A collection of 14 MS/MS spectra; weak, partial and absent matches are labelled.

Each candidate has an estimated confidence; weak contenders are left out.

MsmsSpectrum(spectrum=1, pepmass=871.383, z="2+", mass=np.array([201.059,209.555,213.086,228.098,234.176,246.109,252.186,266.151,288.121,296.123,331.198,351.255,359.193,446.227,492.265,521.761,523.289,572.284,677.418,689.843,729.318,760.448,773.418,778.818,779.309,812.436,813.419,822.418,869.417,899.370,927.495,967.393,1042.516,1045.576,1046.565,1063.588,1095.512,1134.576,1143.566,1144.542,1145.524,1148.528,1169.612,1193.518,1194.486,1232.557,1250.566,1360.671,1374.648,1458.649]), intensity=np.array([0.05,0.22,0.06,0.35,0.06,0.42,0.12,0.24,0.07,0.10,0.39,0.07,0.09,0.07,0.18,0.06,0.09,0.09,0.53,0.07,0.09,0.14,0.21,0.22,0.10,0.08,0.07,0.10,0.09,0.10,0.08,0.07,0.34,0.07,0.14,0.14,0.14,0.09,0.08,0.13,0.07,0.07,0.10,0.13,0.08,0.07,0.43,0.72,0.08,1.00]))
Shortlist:
1) TSGLSSS(ph)PST(ph)PTQVTK(+4), uncertain, 50%
2) TSGLSS(ph)SPST(ph)PTQVTK(+4), outside chance, 30%
3) other, outside chance, 20%
Same sequence; the site is what is uncertain.
Neutral mass: 1740.751 Da
Assigned peaks, assuming the first: 228.098 -> b3-18; 234.176 -> y2-18; 246.109 -> b3; 252.186 -> y2; 331.198 -> a4; 351.255 -> y3; 359.193 -> b4; 446.227 -> b5; 521.761 -> y9^2; 677.418 -> y6; 760.448 -> y7-98; 1042.516 -> y9

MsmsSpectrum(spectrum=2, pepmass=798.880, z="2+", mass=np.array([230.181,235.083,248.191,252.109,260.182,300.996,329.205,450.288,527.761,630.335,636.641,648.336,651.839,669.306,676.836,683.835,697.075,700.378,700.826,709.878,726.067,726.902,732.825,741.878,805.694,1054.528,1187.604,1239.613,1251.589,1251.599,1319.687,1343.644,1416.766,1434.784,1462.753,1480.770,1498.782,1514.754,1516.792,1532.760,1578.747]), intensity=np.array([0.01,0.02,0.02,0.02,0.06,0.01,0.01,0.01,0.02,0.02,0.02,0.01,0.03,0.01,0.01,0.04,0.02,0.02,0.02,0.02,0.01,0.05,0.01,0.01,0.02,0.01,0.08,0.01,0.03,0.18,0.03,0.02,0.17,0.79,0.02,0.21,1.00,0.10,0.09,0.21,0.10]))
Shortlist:
1) R(+6)PSPGEM(ox)R(+6)DQS(ph)PK(+4), favoured, 75%
2) other, outside chance, 25%
Neutral mass: 1595.745 Da
Assigned peaks: 230.181 -> y2-18; 248.191 -> y2; 260.182 -> b2; 329.205 -> b3-18; 527.761 -> b9^2; 630.335 -> b6; 669.306 -> y11^2; 1054.528 -> b9; 1239.613 -> y11-98; 1251.589 -> b11-98

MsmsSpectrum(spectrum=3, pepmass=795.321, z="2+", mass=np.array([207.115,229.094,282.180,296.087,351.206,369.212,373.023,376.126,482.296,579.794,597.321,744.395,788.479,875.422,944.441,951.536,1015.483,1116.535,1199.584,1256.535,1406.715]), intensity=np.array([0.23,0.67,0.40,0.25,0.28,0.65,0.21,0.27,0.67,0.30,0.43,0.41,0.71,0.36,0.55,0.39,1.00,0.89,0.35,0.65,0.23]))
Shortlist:
1) NNM(ox)TAS(ph)MFDLSMK(+4), probable, 95%
Theoretical neutral mass: 1588.6275 Da
Bonds covered: 8 of 12
Neutral mass: 1588.627 Da
Stretches of unproven order: T4-S6, M12-K13
Assigned peaks: 229.094 -> b2; 282.180 -> y2; 351.206 -> y3-18; 369.212 -> y3; 376.126 -> b3; 482.296 -> y4; 597.321 -> y5; 744.395 -> y6; 875.422 -> y7; 944.441 -> y8-98; 1015.483 -> y9-98; 1116.535 -> y10-98

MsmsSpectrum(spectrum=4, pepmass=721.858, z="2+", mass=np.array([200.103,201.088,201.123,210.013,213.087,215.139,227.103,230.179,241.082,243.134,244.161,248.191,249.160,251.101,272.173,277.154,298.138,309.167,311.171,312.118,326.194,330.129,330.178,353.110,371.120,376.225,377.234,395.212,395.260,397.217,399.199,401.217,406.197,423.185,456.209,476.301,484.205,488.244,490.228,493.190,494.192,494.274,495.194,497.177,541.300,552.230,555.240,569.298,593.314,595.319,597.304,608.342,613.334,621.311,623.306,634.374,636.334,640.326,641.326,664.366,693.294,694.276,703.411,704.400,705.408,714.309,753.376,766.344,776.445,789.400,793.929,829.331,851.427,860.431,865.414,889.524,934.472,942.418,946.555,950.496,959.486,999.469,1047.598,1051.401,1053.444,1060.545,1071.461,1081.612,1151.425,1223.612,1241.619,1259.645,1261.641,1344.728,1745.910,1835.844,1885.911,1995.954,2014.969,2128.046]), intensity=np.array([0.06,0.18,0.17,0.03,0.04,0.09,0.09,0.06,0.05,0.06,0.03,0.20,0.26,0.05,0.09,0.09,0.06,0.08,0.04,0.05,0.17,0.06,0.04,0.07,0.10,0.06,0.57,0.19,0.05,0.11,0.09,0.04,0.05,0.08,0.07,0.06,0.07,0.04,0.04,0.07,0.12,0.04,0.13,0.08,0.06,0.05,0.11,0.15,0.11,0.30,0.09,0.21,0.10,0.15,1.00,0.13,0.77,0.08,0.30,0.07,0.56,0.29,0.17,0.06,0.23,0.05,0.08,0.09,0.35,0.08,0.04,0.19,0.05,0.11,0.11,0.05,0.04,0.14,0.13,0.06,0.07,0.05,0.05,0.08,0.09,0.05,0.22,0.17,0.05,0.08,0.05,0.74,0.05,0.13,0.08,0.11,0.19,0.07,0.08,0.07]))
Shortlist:
1) IS(ph)DTGLAAGTVPEK(+4), favoured, 75%
2) ISDT(ph)GLAAGTVPEK(+4), outside chance, 15%
Same sequence; the site is what is uncertain.
Neutral mass: 1441.701 Da
Assigned peaks, assuming the first: 298.138 -> b3-98; 377.234 -> y3; 456.209 -> b5-98; 476.301 -> y4; 569.298 -> b6-98; 634.374 -> y6; 640.326 -> b7-98; 705.408 -> y7; 776.445 -> y8; 889.524 -> y9; 946.555 -> y10; 1047.598 -> y11

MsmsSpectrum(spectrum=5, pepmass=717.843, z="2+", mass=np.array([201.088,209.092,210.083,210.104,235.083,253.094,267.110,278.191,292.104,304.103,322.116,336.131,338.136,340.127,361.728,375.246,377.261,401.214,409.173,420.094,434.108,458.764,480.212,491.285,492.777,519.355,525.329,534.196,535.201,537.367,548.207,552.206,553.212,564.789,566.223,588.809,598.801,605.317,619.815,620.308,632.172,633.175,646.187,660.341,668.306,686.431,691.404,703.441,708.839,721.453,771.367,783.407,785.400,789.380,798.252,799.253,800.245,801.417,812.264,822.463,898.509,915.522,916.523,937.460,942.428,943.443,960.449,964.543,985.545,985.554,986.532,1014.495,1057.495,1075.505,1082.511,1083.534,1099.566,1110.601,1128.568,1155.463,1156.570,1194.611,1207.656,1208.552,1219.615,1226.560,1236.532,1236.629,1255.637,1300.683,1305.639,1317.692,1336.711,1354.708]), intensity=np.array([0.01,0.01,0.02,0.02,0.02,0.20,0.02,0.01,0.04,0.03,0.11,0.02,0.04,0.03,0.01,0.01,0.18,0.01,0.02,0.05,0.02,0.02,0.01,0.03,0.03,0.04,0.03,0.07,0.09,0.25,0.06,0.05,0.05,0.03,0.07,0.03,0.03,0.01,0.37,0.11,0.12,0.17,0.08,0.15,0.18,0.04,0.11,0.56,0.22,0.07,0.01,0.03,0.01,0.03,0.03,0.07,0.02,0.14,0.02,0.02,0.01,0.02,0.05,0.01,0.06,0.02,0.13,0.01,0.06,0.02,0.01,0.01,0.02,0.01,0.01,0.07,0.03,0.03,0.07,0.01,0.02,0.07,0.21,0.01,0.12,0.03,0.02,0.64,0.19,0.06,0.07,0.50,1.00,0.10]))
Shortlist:
1) EPEAASSR(+6)GS(ph)PVR(+6), favoured, 75%
2) EPEAASS(ph)R(+6)GSPVR(+6), outside chance, 10%
3) EPEAAS(ph)SR(+6)GSPVR(+6), outside chance, 5%
Same sequence; the site is what is uncertain.
Neutral mass: 1433.671 Da
Assigned peaks, assuming the first: 209.092 -> b2-18; 338.136 -> b3-18; 377.261 -> y3; 409.173 -> b4-18; 480.212 -> b5-18; 491.285 -> y10-98^2; 708.839 -> precursor-18^2; 937.460 -> y8; 960.449 -> b10-98; 1057.495 -> b11-98; 1110.601 -> y11-98; 1155.463 -> b11; 1156.570 -> b12-98; 1207.656 -> y12-98; 1236.532 -> b12-18; 1305.639 -> y12

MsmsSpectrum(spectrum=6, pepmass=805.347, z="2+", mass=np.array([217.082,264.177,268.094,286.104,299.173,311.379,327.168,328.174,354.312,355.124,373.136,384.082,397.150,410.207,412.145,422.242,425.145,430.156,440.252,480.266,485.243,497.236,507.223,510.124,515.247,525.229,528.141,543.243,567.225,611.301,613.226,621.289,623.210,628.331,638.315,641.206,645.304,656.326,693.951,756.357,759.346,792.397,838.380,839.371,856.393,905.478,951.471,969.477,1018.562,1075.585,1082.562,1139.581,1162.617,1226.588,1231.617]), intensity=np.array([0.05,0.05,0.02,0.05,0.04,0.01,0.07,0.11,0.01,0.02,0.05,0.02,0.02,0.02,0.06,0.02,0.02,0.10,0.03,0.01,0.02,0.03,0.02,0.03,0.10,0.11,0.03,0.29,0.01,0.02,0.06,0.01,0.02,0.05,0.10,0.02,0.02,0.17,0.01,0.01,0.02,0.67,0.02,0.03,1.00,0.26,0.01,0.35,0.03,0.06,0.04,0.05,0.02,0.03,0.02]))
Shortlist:
1) SES(ph)SGILPNTTDM(ox)R(+6), probable, 95%
Theoretical neutral mass: 1608.6798 Da
Bonds covered: 9 of 13
Neutral mass: 1608.679 Da
Stretches of unproven order: S1-E2, T10-D12, M13-R14
Assigned peaks: 217.082 -> b2; 264.177 -> y2-64; 286.104 -> b3-98; 328.174 -> y2; 373.136 -> b4-98; 384.082 -> b3; 425.145 -> internal-S(ph)SGI; 430.156 -> b5-98; 485.243 -> y8^2; 510.124 -> b5-18; 528.141 -> b5; 543.243 -> b6-98; 623.210 -> b6-18; 645.304 -> y5; 656.326 -> b7-98; 756.357 -> precursor-98^2; 759.346 -> y6; 792.397 -> y7-64; 838.380 -> y7-18; 839.371 -> y7-17; 856.393 -> y7; 905.478 -> y8-64; 951.471 -> y8-18; 969.477 -> y8; 1018.562 -> y9-64; 1075.585 -> y10-64; 1082.562 -> y9; 1139.581 -> y10; 1162.617 -> y11-64

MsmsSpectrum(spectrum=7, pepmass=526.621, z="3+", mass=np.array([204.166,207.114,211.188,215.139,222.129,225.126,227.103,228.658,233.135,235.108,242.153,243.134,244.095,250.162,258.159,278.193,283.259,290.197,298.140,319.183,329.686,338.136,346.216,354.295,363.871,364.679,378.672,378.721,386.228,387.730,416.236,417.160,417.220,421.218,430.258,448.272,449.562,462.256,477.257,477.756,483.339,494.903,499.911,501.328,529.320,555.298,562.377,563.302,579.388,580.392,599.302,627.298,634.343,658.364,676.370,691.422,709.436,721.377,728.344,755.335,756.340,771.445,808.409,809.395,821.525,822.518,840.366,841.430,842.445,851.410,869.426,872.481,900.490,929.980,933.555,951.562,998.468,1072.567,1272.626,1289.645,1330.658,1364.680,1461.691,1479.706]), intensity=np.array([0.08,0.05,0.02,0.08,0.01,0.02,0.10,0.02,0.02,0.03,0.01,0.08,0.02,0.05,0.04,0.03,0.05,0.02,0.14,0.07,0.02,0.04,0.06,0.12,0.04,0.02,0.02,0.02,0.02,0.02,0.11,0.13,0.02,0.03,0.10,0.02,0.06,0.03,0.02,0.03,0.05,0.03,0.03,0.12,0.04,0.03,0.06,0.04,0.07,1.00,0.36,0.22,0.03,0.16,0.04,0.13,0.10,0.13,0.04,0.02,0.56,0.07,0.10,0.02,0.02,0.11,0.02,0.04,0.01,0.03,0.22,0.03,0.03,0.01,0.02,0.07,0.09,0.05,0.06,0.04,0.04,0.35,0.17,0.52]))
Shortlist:
1) SR(+6)S(ph)PLELEPEAK(+4)K(+4), secure, 99%
Theoretical neutral mass: 1576.8409 Da
Bonds covered: 9 of 12
Neutral mass: 1576.841 Da
Stretches of unproven order: S1-R2, P4-L5
Assigned peaks: 204.166 -> internal-AK(+4); 215.139 -> internal-LE-28; 225.126 -> internal-LE-18; 227.103 -> internal-EP; 233.135 -> b2-17; 243.134 -> internal-LE; 250.162 -> b2; 283.259 -> y2; 298.140 -> internal-PEA; 319.183 -> b3-98; 329.686 -> b6-98^2; 346.216 -> y6-18^2; 354.295 -> y3; 378.672 -> b6^2; 386.228 -> b7-98^2; 416.236 -> b4-98; 417.160 -> b3; 430.258 -> internal-PEAK(+4); 483.339 -> y4; 529.320 -> b5-98; 562.377 -> y5-18; 580.392 -> y5; 599.302 -> a5; 627.298 -> b5; 658.364 -> b6-98; 691.422 -> y6-18; 709.436 -> y6; 728.344 -> a6; 756.340 -> b6; 771.445 -> b7-98; 822.518 -> y7; 841.430 -> a7; 851.410 -> b7-18; 869.426 -> b7; 900.490 -> b8-98; 933.555 -> y8-18; 951.562 -> y8; 998.468 -> b8

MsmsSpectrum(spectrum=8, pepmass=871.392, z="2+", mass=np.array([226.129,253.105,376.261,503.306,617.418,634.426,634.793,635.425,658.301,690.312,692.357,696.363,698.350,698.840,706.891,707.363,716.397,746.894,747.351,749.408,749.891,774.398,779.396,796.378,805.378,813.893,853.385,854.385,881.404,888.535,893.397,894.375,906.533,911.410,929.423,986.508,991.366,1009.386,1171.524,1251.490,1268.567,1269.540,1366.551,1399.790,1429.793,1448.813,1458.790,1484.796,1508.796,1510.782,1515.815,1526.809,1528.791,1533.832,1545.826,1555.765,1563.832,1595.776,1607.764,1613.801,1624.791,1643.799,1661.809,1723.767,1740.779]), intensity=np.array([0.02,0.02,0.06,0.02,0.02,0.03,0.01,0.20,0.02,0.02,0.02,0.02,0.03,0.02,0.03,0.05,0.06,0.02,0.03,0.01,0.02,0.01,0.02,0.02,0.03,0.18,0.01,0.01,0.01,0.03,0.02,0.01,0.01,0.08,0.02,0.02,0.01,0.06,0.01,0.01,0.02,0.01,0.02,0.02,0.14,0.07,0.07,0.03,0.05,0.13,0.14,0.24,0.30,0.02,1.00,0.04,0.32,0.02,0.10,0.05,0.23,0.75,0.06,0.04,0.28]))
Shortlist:
1) DHSS(ph)SR(+6)PSS(ph)PR(+6)PQK(+4), outside chance, 30%
2) DHSSS(ph)R(+6)PSS(ph)PR(+6)PQK(+4), outside chance, 30%
3) DHS(ph)SSR(+6)PSS(ph)PR(+6)PQK(+4), outside chance, 25%
4) other, outside chance, 15%
Same sequence; the site is what is uncertain.
Neutral mass: 1740.769 Da
Assigned peaks, assuming the first: 634.793 -> b11-98^2; 635.425 -> y5; 658.301 -> b6-98; 696.363 -> y12-98^2; 747.351 -> b13-98^2; 805.378 -> y13-17^2; 813.893 -> y13^2; 888.535 -> y8-98; 986.508 -> y8; 1009.386 -> b9-98; 1268.567 -> b11-98; 1366.551 -> b11; 1528.791 -> y13-98

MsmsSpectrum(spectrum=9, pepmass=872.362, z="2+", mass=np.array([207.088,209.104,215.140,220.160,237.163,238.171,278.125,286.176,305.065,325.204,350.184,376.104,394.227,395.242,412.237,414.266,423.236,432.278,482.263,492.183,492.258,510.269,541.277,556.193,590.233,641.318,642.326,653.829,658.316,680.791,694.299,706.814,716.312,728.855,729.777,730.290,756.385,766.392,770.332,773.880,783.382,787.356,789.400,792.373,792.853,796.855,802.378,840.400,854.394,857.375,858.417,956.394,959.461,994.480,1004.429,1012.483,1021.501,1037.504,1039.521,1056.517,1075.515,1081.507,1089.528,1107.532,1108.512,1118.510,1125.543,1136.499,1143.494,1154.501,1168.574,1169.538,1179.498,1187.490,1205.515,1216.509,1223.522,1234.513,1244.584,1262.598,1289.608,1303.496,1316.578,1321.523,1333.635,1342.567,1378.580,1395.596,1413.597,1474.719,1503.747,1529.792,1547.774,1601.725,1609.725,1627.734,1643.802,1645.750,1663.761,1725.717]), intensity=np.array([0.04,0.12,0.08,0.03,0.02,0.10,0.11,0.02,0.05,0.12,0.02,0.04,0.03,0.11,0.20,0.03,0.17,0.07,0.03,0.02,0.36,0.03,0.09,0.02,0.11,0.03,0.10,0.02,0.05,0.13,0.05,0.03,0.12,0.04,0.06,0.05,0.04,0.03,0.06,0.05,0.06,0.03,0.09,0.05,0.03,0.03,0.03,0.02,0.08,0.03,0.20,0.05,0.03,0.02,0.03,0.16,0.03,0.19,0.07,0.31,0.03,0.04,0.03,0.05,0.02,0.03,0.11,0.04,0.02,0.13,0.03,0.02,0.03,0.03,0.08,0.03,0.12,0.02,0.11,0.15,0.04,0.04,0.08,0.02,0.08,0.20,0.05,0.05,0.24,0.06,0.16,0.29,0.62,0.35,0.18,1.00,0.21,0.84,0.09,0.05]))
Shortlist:
1) TIAHS(ph)PTS(ph)FTESSSK(+4), secure, 98%
Theoretical neutral mass: 1742.7103 Da
Bonds covered: 11 of 14
Neutral mass: 1742.709 Da
Stretches of unproven order: T1-I2, P6-T7, S14-K15
Assigned peaks: 215.140 -> b2; 220.160 -> y2-18; 238.171 -> y2; 286.176 -> b3; 325.204 -> y3; 376.104 -> internal-AHS(ph); 394.227 -> y4-18; 395.242 -> a4; 412.237 -> y4; 423.236 -> b4; 492.258 -> b5-98; 541.277 -> y5; 590.233 -> b5; 642.326 -> y6; 680.791 -> y12-98^2; 716.312 -> y13-98^2; 729.777 -> y12^2; 770.332 -> b7-18; 789.400 -> y7; 858.417 -> y8-98; 956.394 -> y8; 959.461 -> y9-98; 1004.429 -> b9-98; 1056.517 -> y10-98; 1136.499 -> y10-18; 1154.501 -> y10; 1223.522 -> y11-98; 1234.513 -> b11-98; 1303.496 -> y11-18

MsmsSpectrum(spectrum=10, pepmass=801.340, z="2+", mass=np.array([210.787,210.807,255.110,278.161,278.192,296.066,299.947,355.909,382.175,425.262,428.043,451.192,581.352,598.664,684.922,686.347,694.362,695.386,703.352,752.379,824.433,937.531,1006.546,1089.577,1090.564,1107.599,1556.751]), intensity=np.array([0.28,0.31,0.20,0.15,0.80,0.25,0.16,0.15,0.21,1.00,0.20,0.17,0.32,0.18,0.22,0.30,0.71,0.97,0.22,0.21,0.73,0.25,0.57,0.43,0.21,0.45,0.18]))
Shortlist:
1) S(ph)QTTS(ph)LENGVFPR(+6), probable, 95%
Theoretical neutral mass: 1600.6631 Da
Bonds covered: 7 of 12
Neutral mass: 1600.665 Da
Stretches of unproven order: S1-Q2, T3-S5, G9-V10, P12-R13
Assigned peaks: 278.192 -> y2; 296.066 -> b2; 425.262 -> y3; 581.352 -> y5; 695.386 -> y6; 824.433 -> y7; 937.531 -> y8; 1006.546 -> y9-98; 1107.599 -> y10-98

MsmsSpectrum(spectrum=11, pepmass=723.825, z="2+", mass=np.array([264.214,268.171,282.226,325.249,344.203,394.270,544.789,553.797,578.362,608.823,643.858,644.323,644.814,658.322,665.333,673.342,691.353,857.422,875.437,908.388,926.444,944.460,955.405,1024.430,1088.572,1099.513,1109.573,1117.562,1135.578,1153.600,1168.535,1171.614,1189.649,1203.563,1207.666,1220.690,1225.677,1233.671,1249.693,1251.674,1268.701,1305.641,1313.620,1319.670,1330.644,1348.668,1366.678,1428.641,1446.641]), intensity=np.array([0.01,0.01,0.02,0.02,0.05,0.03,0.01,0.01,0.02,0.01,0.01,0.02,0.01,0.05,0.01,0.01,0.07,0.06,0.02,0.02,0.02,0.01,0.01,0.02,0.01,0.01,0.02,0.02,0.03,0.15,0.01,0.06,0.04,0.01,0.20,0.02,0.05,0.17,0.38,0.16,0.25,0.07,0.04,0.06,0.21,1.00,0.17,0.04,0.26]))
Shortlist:
1) R(+6)R(+6)S(ph)PS(ph)PYYSR(+6), probable, 85%
2) other, outside chance, 15%
Theoretical neutral mass: 1445.6352 Da
Bonds covered: 4 of 9
Neutral mass: 1445.635 Da
Stretches of unproven order: P4-S5, P6-Y8, S9-R10
Assigned peaks: 268.171 -> y2; 325.249 -> b2; 394.270 -> b3-98; 658.322 -> b5-98; 673.342 -> y5-18; 691.353 -> y5; 857.422 -> y7-98; 955.405 -> y7; 1024.430 -> y8-98; 1168.535 -> b9-98; 1446.641 -> precursor

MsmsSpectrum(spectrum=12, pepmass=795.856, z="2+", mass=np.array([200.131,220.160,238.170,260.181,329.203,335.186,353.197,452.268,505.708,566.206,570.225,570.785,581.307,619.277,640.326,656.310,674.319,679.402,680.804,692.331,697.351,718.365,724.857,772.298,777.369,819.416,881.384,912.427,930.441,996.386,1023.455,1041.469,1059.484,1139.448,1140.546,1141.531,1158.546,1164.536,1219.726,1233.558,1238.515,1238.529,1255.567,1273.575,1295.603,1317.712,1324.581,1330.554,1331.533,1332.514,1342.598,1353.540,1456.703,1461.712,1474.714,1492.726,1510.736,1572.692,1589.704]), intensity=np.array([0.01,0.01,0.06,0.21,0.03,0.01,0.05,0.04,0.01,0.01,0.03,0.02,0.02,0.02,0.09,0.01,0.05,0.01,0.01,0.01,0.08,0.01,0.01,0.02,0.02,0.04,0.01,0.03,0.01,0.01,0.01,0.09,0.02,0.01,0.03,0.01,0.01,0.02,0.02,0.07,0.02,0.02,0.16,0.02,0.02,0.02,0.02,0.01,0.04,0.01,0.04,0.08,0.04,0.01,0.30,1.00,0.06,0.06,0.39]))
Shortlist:
1) R(+6)PS(ph)TEDTHEVDSK(+4), probable, 95%
Theoretical neutral mass: 1589.6968 Da
Bonds covered: 8 of 12
Neutral mass: 1589.697 Da
Stretches of unproven order: R1-P2, T4-D6, S12-K13
Assigned peaks: 220.160 -> y2-18; 238.170 -> y2; 260.181 -> b2; 329.203 -> b3-98; 335.186 -> y3-18; 353.197 -> y3; 452.268 -> y4; 505.708 -> b8^2; 570.225 -> b9^2; 581.307 -> y5; 674.319 -> b6-98; 718.365 -> y6; 772.298 -> b6; 819.416 -> y7; 912.427 -> b8-98; 1041.469 -> b9-98; 1139.448 -> b9; 1140.546 -> b10-98; 1164.536 -> y10; 1233.558 -> y11-98; 1238.515 -> b10; 1255.567 -> b11-98; 1331.533 -> y11; 1342.598 -> b12-98; 1353.540 -> b11

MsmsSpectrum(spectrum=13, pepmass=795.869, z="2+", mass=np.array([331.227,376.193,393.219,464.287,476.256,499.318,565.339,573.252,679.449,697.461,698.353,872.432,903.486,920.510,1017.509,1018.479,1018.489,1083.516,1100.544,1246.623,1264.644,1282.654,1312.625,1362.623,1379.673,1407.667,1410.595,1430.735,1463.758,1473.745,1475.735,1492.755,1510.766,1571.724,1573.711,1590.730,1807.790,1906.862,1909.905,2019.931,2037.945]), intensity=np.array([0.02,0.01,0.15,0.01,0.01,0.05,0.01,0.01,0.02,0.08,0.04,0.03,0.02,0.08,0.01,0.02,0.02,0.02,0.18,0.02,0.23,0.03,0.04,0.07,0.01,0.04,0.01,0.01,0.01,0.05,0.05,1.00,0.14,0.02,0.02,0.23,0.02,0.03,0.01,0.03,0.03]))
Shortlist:
1) LDSQEPGR(+6)QT(ph)PDR(+6), secure, 99%
Theoretical neutral mass: 1589.7238 Da
Bonds covered: 5 of 12
Neutral mass: 1589.723 Da
Stretches of unproven order: L1-D2, S3-E5, P6-Q9, P11-D12
Assigned peaks: 376.193 -> y3-17; 393.219 -> y3; 476.256 -> y4-98; 573.252 -> b5; 920.510 -> y8-98; 1017.509 -> b9; 1018.489 -> y8; 1100.544 -> b10-98; 1264.644 -> y11-98; 1312.625 -> b12-98; 1362.623 -> y11; 1379.673 -> y12-98; 1410.595 -> b12; 1590.730 -> precursor

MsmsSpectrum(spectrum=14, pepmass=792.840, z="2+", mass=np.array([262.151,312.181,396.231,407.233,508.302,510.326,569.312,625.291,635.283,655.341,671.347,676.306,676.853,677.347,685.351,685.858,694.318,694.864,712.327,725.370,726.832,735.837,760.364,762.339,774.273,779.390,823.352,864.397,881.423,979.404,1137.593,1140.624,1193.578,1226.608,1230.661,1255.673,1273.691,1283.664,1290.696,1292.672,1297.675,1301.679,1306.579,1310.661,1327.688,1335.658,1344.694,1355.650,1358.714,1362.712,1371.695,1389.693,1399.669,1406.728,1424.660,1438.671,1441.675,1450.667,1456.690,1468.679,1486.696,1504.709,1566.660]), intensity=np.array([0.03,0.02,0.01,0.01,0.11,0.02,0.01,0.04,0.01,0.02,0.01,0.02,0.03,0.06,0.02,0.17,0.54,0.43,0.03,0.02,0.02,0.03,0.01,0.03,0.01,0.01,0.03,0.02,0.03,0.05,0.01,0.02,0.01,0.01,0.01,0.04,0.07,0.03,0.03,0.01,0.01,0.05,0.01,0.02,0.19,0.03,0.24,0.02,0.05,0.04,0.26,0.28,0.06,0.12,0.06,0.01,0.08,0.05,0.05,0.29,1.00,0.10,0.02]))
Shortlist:
1) DR(+6)TS(ph)R(+6)DSS(ph)PVMR(+6), uncertain, 45%
2) DR(+6)T(ph)SR(+6)DSS(ph)PVMR(+6), outside chance, 30%
3) DR(+6)TS(ph)R(+6)DS(ph)SPVMR(+6), outside chance, 10%
4) DR(+6)T(ph)SR(+6)DS(ph)SPVMR(+6), outside chance, 5%
Same sequence; the site is what is uncertain.
Neutral mass: 1583.665 Da
Assigned peaks, assuming the first: 312.181 -> y2; 508.302 -> y4; 725.370 -> b6-98; 762.339 -> y6; 779.390 -> y7-98; 823.352 -> b6; 979.404 -> b8-98; 1306.579 -> b11-98; 1371.695 -> y11-98

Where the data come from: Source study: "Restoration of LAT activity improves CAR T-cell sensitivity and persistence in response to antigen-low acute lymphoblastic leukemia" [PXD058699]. Organism of origin: Homo sapiens. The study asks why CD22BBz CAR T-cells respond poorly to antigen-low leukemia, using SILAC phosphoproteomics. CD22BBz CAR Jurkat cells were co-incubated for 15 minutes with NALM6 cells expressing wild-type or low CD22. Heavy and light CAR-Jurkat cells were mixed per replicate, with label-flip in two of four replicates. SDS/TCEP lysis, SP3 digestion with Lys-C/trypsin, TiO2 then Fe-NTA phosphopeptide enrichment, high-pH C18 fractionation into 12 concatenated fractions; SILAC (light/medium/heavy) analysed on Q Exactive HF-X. Proteins were proteolysed with trypsin. The spectra were recorded on Q Exactive HF-X. Note that fragments of known charge are reported as if singly charged.